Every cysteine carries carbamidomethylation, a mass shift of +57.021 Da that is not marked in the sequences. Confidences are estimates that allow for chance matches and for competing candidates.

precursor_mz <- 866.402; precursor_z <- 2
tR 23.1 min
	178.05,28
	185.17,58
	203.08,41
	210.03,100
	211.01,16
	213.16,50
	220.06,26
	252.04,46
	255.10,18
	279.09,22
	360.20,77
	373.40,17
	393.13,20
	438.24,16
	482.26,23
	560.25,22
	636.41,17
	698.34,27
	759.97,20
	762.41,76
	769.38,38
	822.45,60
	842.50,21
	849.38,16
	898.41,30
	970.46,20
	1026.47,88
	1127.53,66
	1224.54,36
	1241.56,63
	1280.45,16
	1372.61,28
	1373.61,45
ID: VLM(ox)MNTGAEASETAYK (99%)
PTMs: oxidation on M3 | Chemical formula: C72H118N18O27S2 | Bond coverage: 9 of 15 | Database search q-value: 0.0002 | Observed mass: 1730.789 Da | Order not shown by the fragments: V1-L2, G7-A8, S11-E12, T13-K16
Ions assigned: y10 at 1026.47; b3 at 360.20; y11 at 1127.53; y12 at 1241.56; a2 at 185.17; b2 at 213.16; y13 isotope at 1373.61; y7 at 769.38; y12-NH3 at 1224.54; y8 at 898.41; y13 at 1372.61; y6 at 698.34; y4 at 482.26; internal M(ox)M at 279.09; internal M(ox)MN at 393.13

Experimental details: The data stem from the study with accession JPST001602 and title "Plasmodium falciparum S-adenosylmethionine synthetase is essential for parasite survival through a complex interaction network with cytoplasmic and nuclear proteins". Sample conditions: organism: Plasmodium falciparum; strain: NF54; extract: streptavidin pull-down of biotinylated proteins; method: nanoLC-MS/MS Orbitrap Exploris 480 DDA positive mode. Enzyme used for proteolysis: trypsin. Fragmentation = HCD.